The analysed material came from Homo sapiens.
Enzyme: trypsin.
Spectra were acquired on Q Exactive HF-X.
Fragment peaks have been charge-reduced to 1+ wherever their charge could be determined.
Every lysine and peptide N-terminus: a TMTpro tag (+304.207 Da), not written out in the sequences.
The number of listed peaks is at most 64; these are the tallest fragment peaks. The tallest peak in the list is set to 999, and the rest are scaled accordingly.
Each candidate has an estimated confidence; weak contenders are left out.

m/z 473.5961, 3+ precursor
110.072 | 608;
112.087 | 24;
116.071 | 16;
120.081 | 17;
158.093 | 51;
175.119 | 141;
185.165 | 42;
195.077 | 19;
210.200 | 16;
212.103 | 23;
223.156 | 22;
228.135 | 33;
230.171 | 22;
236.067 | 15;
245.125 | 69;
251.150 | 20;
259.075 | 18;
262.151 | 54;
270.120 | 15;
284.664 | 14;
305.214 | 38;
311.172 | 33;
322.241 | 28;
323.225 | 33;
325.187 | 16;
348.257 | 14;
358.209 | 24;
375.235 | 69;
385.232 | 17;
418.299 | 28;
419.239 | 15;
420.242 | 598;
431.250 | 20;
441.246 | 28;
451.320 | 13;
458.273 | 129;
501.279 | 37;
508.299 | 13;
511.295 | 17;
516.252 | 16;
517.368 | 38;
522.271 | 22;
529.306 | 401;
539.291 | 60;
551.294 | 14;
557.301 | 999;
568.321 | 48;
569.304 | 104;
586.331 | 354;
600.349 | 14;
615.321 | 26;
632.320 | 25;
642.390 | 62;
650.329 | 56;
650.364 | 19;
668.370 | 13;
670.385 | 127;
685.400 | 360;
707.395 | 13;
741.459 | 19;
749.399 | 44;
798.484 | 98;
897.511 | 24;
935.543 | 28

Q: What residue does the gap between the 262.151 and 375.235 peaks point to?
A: The separation is 113.084, consistent with leucine or isoleucine (L/I) at residue mass 113.084.

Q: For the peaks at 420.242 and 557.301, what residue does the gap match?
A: Observed difference: 137.059. Matching residue: histidine (H). Residue mass: 137.059.

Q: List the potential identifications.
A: DHLVQM(ox)LSR - confident, 99%

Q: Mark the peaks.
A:
mz,ion
110.072,immonium H
112.087,immonium R-NH3
158.093,y1-NH3
175.119,y1
223.156,internal HL-CO
228.135,internal VQ
245.125,y2-NH3
251.150,internal HL
262.151,y2
305.214,intact tag
358.209,y3-NH3
375.235,y3
385.232,b4(2+)
420.242,b1
458.273,y4-CH4SO
522.271,y4
529.306,a2
539.291,b2-H2O
557.301,b2
586.331,y5-CH4SO
632.320,y5-H2O
642.390,a3
650.329,y5
670.385,b3
685.400,y6-CH4SO
749.399,y6
798.484,y7-CH4SO
897.511,b5
935.543,y8-CH4SO

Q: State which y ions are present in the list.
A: y1, y2, y3, y4, y5 and y6.